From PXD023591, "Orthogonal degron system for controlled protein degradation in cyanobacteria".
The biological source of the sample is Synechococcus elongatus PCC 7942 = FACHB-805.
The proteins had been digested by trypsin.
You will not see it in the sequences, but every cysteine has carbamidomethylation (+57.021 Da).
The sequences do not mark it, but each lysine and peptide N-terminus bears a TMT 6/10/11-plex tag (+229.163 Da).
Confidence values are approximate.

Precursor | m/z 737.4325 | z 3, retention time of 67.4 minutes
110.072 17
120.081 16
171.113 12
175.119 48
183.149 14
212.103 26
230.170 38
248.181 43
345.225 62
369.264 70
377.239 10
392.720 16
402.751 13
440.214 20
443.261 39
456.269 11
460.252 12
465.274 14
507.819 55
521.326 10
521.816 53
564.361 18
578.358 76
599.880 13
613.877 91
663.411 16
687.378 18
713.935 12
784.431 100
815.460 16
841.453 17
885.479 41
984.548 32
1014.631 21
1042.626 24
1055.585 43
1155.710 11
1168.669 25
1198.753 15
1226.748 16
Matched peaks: y1+ +R at 175.119; y3+ +VA at 345.225; y4+ +D at 460.252; y6+ +NI at 687.378; y7+ +P at 784.431; y7++ at 392.720; y8+ +T at 885.479; y9+ +V at 984.548; y10+ +A at 1055.585; y11+ +L at 1168.669; b1+ +F at 377.239; b6++ at 465.274; b7+ +I at 1042.626; b7++ at 521.816; b8+ +L at 1155.710; b8++ at 578.358; b9+ +A at 1226.748; b9++ at 613.877; b10++ +V at 663.411; b11++ +T at 713.935; b5-NH3+ at 815.460; b6-H2O++ at 456.269; a7+ at 1014.631; a9+ at 1198.753; int(AV) at 171.113; int(PN) at 212.103; int(PNID) at 440.214; immonium F at 120.081; intact tag at 230.170
Likeliest peptide: FRPTTPILAVTPNIDVAR, 0.99
Theoretical neutral mass: 2209.2786 Da
Intensity explained: 74%
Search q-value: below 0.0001
Protein: Pyruvate kinase (Synpcc7942_0098, Q31S39)
Location: 393-410
Organism: Synechococcus elongatus
Neutral mass: 2209.276 Da
Order not fixed by the main ion series: R2-P6, N13-I14, V16-A17